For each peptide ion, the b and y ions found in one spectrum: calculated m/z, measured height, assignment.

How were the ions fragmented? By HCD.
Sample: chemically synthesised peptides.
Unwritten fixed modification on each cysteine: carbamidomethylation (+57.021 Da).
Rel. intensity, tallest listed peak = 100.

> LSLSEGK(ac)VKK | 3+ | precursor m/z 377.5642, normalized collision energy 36
147.113 27 y_1
201.123 53 b_2
275.208 50 y_2
301.205 5 y_5++
365.727 3 y_6++
374.276 31 y_3
409.243 12 y_7++
465.785 3 y_8++
544.382 9 y_4
601.403 70 y_5
730.446 27 y_6
817.478 100 y_7

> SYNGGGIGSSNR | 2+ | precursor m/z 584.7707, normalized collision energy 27
175.119 2 y_1
251.103 33 b_2
289.162 3 y_2
365.146 7 b_3
376.194 8 y_3
402.702 1 y_9++
422.167 6 b_4
459.723 19 y_10++
463.226 12 y_4
479.188 1 b_5
520.247 100 y_5
536.210 2 b_6
541.255 4 y_11++
633.331 16 y_6
649.294 3 b_7
690.353 25 y_7
747.374 30 y_8
804.396 63 y_9
918.439 71 y_10

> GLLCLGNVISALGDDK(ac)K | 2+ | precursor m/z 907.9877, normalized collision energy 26
147.113 5 y_1
171.113 6 b_2
284.197 16 b_3
317.218 16 y_2
432.245 9 y_3
444.228 26 b_4
547.272 7 y_4
557.312 14 b_5
604.294 57 y_5
614.333 7 b_6
686.378 2 y_13++
717.378 29 y_6
728.376 5 b_7
766.393 19 y_14++
788.415 27 y_7
822.935 16 y_15++
827.444 22 b_8
875.447 87 y_8
940.528 13 b_9
988.531 100 y_9
1027.560 5 b_10
1087.599 28 y_10
1098.598 6 b_11
1201.642 24 y_11
1211.682 8 b_12
1258.664 95 y_12
1371.748 33 y_13
1531.778 18 y_14

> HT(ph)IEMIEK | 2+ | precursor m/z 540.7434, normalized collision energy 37
147.113 100 y_1
276.155 56 y_2
319.080 40 b_2
389.239 24 y_3
432.164 9 b_3
520.280 27 y_4
561.207 81 b_4
649.323 17 y_5
692.247 63 b_5
762.407 25 y_6

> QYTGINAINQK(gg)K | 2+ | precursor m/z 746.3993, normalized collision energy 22
147.113 15 y_1
292.129 41 b_2
389.251 17 y_2
393.177 13 b_3
517.309 10 y_3
550.315 20 y_9++
563.282 18 b_5
600.838 34 y_10++
631.352 58 y_4
682.370 8 y_11++
744.436 39 y_5
815.473 34 y_6
861.446 17 b_8
929.516 100 y_7
1099.622 40 y_9
1200.670 73 y_10